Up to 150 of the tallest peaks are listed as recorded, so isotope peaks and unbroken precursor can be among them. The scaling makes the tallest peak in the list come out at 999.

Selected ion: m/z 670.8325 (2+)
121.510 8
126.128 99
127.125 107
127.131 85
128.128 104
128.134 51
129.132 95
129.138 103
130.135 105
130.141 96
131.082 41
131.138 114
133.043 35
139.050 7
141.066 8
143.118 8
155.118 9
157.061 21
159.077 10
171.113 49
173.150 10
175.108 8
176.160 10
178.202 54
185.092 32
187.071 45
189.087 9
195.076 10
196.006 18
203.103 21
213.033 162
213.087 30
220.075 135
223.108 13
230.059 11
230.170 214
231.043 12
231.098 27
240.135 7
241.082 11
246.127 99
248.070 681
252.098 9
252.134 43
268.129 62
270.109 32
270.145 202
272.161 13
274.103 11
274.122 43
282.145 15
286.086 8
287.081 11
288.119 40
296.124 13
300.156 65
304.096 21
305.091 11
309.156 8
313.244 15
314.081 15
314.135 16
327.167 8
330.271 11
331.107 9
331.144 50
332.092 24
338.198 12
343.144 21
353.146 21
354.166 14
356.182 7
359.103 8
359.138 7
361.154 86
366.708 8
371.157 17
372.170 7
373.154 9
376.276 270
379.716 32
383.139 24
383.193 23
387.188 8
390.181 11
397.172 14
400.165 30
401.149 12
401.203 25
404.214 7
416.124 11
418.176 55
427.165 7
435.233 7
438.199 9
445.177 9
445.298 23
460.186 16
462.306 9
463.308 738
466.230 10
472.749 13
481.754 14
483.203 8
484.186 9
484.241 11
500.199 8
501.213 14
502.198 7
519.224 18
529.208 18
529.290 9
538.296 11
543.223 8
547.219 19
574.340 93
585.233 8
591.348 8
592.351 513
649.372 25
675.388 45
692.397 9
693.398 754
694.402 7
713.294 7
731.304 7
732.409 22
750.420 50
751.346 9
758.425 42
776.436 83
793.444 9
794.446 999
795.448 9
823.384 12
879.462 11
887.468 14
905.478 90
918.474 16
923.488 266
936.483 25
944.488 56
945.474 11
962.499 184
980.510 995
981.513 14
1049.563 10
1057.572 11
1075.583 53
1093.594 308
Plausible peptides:
1) SC(+57.02)LGETTESK(+229.16) (confidence 99%)
Chemical formula: C51[13C]4H94N13[15N]O22S
Precursor mass error: +0.9 ppm
Matched intensity: 84%
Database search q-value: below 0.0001
From protein: Complement component C7 (C7, D3YXF5)
Protein positions: 534-543
Residues the ladder does not order: S1-C2
Labelled peaks: 126.128: tag reporter; 127.125: tag reporter; 127.131: tag reporter; 128.128: tag reporter; 128.134: tag reporter; 129.132: tag reporter; 129.138: tag reporter; 130.135: tag reporter; 130.141: tag reporter; 131.138: tag reporter; 133.043: Imm-C(cam); 143.118: internal-LG-CO; 159.077: internal-GE-CO; 171.113: internal-LG; 175.108: internal-TT-CO; 185.092: internal-TT-H2O; 187.071: internal-GE; 203.103: internal-TT; 213.087: internal-ET-H2O; 220.075: a(2); 230.059: b(2)-H2O; 230.170: cleaved tag; 231.098: internal-ET; 246.127: internal-C(+57.02)L-CO; 248.070: b(2); 270.109: internal-GET-H2O; 274.122: internal-C(+57.02)L; 282.145: internal-LGE-H2O; 288.119: internal-GET; 300.156: internal-LGE; 331.144: internal-C(+57.02)LG; 343.144: b(3)-H2O; 361.154: b(3); 376.276: y(1); 390.181: a(4); 400.165: b(4)-H2O; 401.203: internal-LGET; 418.176: b(4); 445.298: y(2)-H2O; 460.186: internal-C(+57.02)LGE; 463.308: y(2); 481.754: y(7)-H2O^2+; 519.224: a(5); 529.208: b(5)-H2O; 538.296: y(8)-H2O^2+; 547.219: b(5); 574.340: y(3)-H2O; 592.351: y(3); 675.388: y(4)-H2O; 693.398: y(4); 694.402: y(4) M+1; 731.304: b(7)-H2O; 776.436: y(5)-H2O; 794.446: y(5); 795.448: y(5) M+1; 905.478: y(6)-H2O; 923.488: y(6); 962.499: y(7)-H2O; 980.510: y(7); 981.513: y(7) M+1; 1075.583: y(8)-H2O; 1093.594: y(8)

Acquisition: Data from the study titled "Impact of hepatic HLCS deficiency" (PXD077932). Species of origin: Mus musculus. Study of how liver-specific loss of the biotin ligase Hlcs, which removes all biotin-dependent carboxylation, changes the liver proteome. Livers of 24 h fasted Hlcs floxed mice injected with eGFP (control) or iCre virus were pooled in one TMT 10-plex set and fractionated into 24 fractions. Digest: trypsin. For these measurements the instrument was Orbitrap Fusion Lumos and fragmentation was done by HCD.